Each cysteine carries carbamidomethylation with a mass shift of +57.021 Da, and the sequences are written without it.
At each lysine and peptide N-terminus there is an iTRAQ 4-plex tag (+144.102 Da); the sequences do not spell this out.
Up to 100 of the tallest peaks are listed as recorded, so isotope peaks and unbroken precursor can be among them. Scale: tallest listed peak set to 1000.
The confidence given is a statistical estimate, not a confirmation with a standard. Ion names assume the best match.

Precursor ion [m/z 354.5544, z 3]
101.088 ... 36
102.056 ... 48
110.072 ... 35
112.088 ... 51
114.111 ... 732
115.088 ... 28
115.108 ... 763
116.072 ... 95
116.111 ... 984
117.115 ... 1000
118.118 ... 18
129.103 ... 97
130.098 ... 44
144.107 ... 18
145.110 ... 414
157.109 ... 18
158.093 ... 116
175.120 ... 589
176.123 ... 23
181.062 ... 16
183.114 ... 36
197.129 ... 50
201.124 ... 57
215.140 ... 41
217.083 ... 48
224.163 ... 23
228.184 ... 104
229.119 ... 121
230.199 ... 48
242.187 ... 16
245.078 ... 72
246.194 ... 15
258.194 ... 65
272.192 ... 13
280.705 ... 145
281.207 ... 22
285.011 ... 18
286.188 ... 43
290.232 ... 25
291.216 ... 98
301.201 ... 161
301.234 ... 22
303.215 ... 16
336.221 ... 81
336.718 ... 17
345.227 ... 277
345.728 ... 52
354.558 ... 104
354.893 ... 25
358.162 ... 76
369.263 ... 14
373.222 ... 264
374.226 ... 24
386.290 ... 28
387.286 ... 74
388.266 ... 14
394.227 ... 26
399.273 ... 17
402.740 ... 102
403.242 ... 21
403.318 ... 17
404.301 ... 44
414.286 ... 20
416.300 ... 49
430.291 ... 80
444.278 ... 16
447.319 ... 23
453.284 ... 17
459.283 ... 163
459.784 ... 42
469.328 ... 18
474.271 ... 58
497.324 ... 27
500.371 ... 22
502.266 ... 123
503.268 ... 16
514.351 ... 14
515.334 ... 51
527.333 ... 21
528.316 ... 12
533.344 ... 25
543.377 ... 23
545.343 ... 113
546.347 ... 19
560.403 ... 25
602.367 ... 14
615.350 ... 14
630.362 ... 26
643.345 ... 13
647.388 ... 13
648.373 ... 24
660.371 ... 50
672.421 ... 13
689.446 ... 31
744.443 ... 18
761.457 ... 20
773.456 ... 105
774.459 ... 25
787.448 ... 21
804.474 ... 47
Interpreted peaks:
- imm. R-NH3, 112.088
- tag reporter, 114.111
- tag reporter, 115.108
- tag reporter, 116.111
- tag reporter, 117.115
- tag reporter iso1, 118.118
- cleaved tag, 145.110
- y1-H2O, 157.109
- y1-NH3, 158.093
- y1, 175.120
- y1 iso1, 176.123
- a1, 230.199
- b1, 258.194
- b2, 345.227
- a3, 388.266
- b4-H2O, 497.324
- b4, 515.334
- b5, 602.367
Matches:
1) ISAVSLATR (low)
Observed mass: 1060.641 Da

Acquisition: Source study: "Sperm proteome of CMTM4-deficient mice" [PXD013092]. Sample source (organism): Mus musculus. Proteins were digested with trypsin. For these measurements the instrument was Q Exactive.